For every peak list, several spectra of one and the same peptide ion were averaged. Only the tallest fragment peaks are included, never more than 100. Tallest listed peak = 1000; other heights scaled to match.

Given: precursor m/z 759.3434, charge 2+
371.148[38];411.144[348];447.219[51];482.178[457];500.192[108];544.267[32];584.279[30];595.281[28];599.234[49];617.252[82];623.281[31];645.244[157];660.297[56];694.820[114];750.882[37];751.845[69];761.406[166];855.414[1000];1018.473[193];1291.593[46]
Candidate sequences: {"EPSDAYPVDYFSK": "90%"}
PTMs: none
Molecular formula: C70H96N14O24
Explained intensity: 81%
Backbone bonds with an ion: 5 of 12
Order not shown by the fragments: S3-A5, P7-D9, Y10-K13
Identified fragments: 371.148 is int PSDA, 411.144 is b4-18, 482.178 is b5-18, 500.192 is b5, 544.267 is y4, 645.244 is b6-18, 694.820 is y12^2, 855.414 is y7, 1018.473 is y8, 1291.593 is y11

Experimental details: This one is from Zea mays. Acquired with CID fragmentation.